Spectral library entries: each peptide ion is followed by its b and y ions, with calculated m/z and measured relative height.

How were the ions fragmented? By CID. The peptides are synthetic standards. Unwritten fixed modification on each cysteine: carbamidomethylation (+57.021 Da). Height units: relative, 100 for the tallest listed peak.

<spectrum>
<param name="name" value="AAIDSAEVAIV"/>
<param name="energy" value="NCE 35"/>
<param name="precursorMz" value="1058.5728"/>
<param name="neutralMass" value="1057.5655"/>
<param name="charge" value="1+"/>
<mz_array>529.262 658.304 757.373 828.410 941.494</mz_array>
<intensity_array>1 4 18 70 100</intensity_array>
<ion>"b6" "b7" "b8" "b9" "b10"</ion>
</spectrum>

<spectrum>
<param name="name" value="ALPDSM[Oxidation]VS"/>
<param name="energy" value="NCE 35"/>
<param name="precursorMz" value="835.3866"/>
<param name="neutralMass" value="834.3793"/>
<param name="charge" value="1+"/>
<mz_array>439.186 631.276 651.265 730.344</mz_array>
<intensity_array>1 16 100 46</intensity_array>
<ion>"y4" "b6" "y6" "b7"</ion>
</spectrum>

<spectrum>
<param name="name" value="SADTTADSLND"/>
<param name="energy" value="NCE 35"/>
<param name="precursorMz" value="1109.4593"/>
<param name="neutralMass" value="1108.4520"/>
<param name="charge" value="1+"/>
<mz_array>476.199 547.236 563.231 634.268 662.263 735.316 749.295 836.363 862.379 951.390 976.422</mz_array>
<intensity_array>8 18 7 10 35 12 31 11 100 5 57</intensity_array>
<ion>"b5" "b6" "y5" "y6" "b7" "y7" "b8" "y8" "b9" "y9" "b10"</ion>
</spectrum>

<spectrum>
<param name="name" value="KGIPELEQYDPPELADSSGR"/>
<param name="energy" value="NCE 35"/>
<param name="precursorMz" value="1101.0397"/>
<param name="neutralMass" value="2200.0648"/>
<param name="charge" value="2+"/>
<mz_array>406.204 705.353 767.430 834.395 895.488 898.441 931.448 951.939 985.473 1028.501 1036.992 1058.552 1143.528 1173.579 1306.591 1434.650 1563.692 1795.875 1902.872</mz_array>
<intensity_array>3 2 3 2 2 1 1 3 1 100 2 5 4 75 2 2 2 2 2</intensity_array>
<ion>"y4" "y7" "b7" "y8" "b8" "b16++" "y9" "y17++" "b18++" "y10" "y19++" "b9" "y11" "b10" "y12" "y13" "y14" "b16" "y17"</ion>
</spectrum>

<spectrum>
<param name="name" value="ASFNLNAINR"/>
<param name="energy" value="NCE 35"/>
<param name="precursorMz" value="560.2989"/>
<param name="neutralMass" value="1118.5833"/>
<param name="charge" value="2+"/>
<mz_array>175.119 289.162 306.145 402.246 407.730 420.188 473.283 481.264 524.780 533.272 587.326 647.315 700.410 718.352 814.453 831.436 945.479 961.521</mz_array>
<intensity_array>12 38 1 38 2 11 52 86 11 33 100 9 39 10 45 11 12 7</intensity_array>
<ion>"y1" "y2" "b3" "y3" "y7++" "b4" "y4" "y8++" "y9++" "b5" "y5" "b6" "y6" "b7" "y7" "b8" "b9" "y8"</ion>
</spectrum>

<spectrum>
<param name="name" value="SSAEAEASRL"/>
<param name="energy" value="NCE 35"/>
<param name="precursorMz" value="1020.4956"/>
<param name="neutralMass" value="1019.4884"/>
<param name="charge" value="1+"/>
<mz_array>375.235 446.272 575.315 646.352 733.300 775.394 846.432 889.401 933.464</mz_array>
<intensity_array>6 42 10 100 7 3 13 67 4</intensity_array>
<ion>"y3" "y4" "y5" "y6" "b8" "y7" "y8" "b9" "y9"</ion>
</spectrum>

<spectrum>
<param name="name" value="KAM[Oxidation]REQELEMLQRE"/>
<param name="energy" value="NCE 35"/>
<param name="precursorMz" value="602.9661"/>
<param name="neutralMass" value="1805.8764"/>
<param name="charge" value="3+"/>
<mz_array>304.162 316.663 338.676 380.692 432.220 445.213 501.755 503.276 545.304 566.277 588.290 632.318 676.345 688.339 730.862 752.368 760.377 804.379 805.387 830.419 839.898 889.420 918.471 1002.504 1047.514 1131.546 1175.573</mz_array>
<intensity_array>8 2 3 3 25 12 26 6 37 32 6 18 52 14 6 6 2 22 49 9 100 3 15 2 5 3 3</intensity_array>
<ion>"y2" "b5++" "y5++" "b6++" "y3" "b7++" "b8++" "b4" "y4" "b9++" "y9++" "b5" "y5" "b11++" "y11++" "b12++" "b6" "y12++" "y6" "b13++" "y13++" "b7" "y7" "b8" "y8" "b9" "y9"</ion>
</spectrum>

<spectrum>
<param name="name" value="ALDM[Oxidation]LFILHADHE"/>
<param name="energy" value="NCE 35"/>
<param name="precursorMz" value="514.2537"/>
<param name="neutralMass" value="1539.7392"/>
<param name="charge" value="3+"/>
<mz_array>185.128 300.155 361.167 417.709 447.191 471.183 491.243 547.785 560.275 608.242 621.303 678.816 697.350 707.343 721.326 735.358</mz_array>
<intensity_array>4 2 1 7 2 7 15 4 1 2 8 100 2 2 1 3</intensity_array>
<ion>"b2" "b3" "y6++" "y7++" "b4" "y4" "y8++" "y9++" "b5" "y5" "y10++" "y11++" "b12++" "b6" "y6" "y12++"</ion>
</spectrum>

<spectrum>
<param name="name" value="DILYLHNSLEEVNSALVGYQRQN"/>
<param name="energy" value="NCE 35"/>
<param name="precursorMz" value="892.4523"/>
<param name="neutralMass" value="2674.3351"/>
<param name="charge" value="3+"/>
<mz_array>417.220 505.266 545.279 599.809 625.318 664.330 674.852 708.342 713.864 739.373 755.409 765.364 770.886 803.895 814.402 849.920 860.437 864.432 869.452 906.462 955.997 956.484 960.974 977.516 984.507 1029.504 1048.553 1066.039 1069.568 1086.046 1130.068 1135.585 1167.577 1198.610 1208.119 1224.119 1249.628 1272.148 1327.653 1426.721 1540.764 1698.833</mz_array>
<intensity_array>14 2 14 1 2 6 2 29 6 1 2 100 6 1 14 16 2 30 2 29 40 84 3 18 37 1 6 24 5 2 32 3 1 7 64 1 4 22 5 7 2 1</intensity_array>
<ion>"y3" "b4" "y4" "b10++" "y11++" "b11++" "y12++" "y5" "b12++" "y13++" "b6" "y6" "b13++" "y14++" "b14++" "b15++" "y15++" "y7" "b7" "b16++" "b17++" "b8" "y17++" "y8" "b18++" "y18++" "y9" "b19++" "b9" "y19++" "b20++" "y10" "y20++" "b10" "b21++" "y21++" "y11" "b22++" "b11" "b12" "b13" "b15"</ion>
</spectrum>

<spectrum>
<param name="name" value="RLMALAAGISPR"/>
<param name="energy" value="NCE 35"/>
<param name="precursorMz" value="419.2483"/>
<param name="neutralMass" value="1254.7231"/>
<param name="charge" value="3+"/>
<mz_array>175.119 201.120 236.648 265.158 272.172 293.181 300.677 328.699 336.195 359.204 364.218 392.737 401.233 449.271 472.270 492.787 529.309 541.313 585.354 600.346 656.391 671.383 727.428 784.468</mz_array>
<intensity_array>5 4 7 8 11 2 25 24 12 40 100 35 11 56 25 14 61 3 9 12 18 2 6 14</intensity_array>
<ion>"y1" "b3++" "y4++" "y5++" "y2" "b5++" "y6++" "b6++" "y7++" "y3" "b7++" "y8++" "b3" "b9++" "b4" "b10++" "y5" "b11++" "b5" "y6" "b6" "y7" "b7" "y8"</ion>
</spectrum>

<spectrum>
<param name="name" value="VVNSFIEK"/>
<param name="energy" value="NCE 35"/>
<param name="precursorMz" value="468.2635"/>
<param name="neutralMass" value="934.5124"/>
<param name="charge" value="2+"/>
<mz_array>147.113 199.144 276.155 313.187 369.195 389.239 400.219 418.729 536.308 623.340 660.372 737.383 789.414 836.451</mz_array>
<intensity_array>2 25 2 4 1 2 1 2 3 9 1 100 3 5</intensity_array>
<ion>"y1" "b2" "y2" "b3" "y6++" "y3" "b4" "y7++" "y4" "y5" "b6" "y6" "b7" "y7"</ion>
</spectrum>

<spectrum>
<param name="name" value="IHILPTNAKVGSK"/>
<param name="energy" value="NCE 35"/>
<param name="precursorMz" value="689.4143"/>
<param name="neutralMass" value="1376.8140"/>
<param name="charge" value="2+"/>
<mz_array>234.145 251.150 291.166 364.234 390.235 430.753 451.259 477.318 494.801 507.801 518.330 544.335 564.343 572.846 574.371 589.367 616.362 632.872 675.419 703.410 789.462 804.457 860.499 901.510 988.594 1014.594 1087.662 1127.678 1144.684 1231.716</mz_array>
<intensity_array>8 35 3 62 4 4 3 28 1 3 6 2 4 2 5 3 3 32 3 1 1 2 2 100 3 48 3 46 2 2</intensity_array>
<ion>"y2" "b2" "y3" "b3" "y4" "b8++" "y9++" "b4" "b9++" "y10++" "y5" "b10++" "y11++" "b11++" "b5" "y6" "b12++" "y12++" "b6" "y7" "b7" "y8" "b8" "y9" "b9" "y10" "b10" "y11" "b11" "b12"</ion>
</spectrum>

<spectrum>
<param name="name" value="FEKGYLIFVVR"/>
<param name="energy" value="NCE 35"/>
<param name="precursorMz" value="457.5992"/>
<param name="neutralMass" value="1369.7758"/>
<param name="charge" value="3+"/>
<mz_array>175.119 260.666 274.187 277.118 317.208 369.695 373.256 405.213 426.237 499.771 520.324 547.840 549.305 625.298 633.408 738.382 851.466</mz_array>
<intensity_array>1 34 15 1 13 14 33 5 44 10 100 3 5 2 11 40 20</intensity_array>
<ion>"y1" "y4++" "y2" "b2" "y5++" "b6++" "y3" "b3" "b7++" "b8++" "y4" "y9++" "b9++" "b5" "y5" "b6" "b7"</ion>
</spectrum>